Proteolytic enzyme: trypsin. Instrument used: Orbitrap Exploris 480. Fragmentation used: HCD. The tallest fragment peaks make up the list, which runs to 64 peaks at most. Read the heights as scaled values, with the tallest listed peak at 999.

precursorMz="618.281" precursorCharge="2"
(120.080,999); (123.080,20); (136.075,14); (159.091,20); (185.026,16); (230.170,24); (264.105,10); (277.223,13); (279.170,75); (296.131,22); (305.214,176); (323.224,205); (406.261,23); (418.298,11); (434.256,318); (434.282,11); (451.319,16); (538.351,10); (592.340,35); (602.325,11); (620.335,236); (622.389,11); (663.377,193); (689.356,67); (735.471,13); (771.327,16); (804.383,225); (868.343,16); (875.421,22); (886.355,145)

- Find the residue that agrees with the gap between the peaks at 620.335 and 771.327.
  The residue matching the gap of 150.992 is cysteine (C) with trioxidation, residue mass 150.994.

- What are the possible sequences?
  [+304.2071]-EWC[+47.9847]DAFL
ID confidence: 0.90

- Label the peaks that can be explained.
  - 120.080: immonium F
- 434.256: b1+
- 620.335: b2+
- 305.214: cleaved tag
- 886.355: b4+
- 279.170: y2+
- 592.340: a2+
- 406.261: a1+
- 159.091: immonium W
- 771.327: b3+
- 868.343: b4-H2O+
- 602.325: b2-H2O+